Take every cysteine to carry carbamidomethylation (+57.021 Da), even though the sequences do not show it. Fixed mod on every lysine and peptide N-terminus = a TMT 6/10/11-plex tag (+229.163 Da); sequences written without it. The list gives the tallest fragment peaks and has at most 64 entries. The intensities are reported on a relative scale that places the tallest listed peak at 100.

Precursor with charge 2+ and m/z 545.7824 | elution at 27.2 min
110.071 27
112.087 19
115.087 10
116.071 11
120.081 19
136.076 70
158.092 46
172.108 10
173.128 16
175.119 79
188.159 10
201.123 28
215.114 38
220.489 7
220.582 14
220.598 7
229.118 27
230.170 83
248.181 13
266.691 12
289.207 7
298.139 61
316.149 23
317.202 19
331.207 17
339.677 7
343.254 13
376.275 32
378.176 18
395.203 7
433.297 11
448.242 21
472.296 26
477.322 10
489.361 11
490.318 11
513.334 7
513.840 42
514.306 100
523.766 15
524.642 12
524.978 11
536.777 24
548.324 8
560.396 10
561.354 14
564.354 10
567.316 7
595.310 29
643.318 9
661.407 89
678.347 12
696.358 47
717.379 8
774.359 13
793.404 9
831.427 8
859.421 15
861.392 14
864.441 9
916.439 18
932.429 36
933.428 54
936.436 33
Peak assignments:
175.119,y(1) +R
395.203,y(3) +YG
643.318,y(5) +FT
774.359,y(6) +M
317.202,b(1) +S
448.242,b(2) +M
595.310,b(3) +F
696.358,b(4) +T
859.421,b(5) +Y
916.439,b(6) +G
158.092,y(1)-17
215.114,y(2)-17
378.176,y(3)-17
678.347,b(4)-18
289.207,a(1)
567.316,a(3)
831.427,a(5)
536.777,prec-18^2
112.087,immonium R-17
120.081,immonium F
136.076,immonium Y
230.170,intact tag
Ranked matches:
#1 SMFTYGR	0.99
Molecular formula: C46[13C]4H76N11[15N]O13S
Precursor error: +2.1 ppm
Protein: Glucan biosynthesis protein D (DQK91_08530, A0A6P1ZII5)
Order not shown by the fragments: none

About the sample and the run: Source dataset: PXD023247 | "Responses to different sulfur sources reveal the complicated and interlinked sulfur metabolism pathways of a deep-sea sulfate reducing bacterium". The sample was obtained from Oceanidesulfovibrio marinus. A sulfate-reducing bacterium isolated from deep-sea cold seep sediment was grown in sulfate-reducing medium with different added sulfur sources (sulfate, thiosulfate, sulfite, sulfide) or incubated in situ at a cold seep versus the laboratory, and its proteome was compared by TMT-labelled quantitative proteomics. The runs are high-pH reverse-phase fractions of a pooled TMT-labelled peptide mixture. The sample: run type: fraction series; strain: CS1; material: cells. Digest: trypsin. Acquired on Q Exactive Plus with HCD.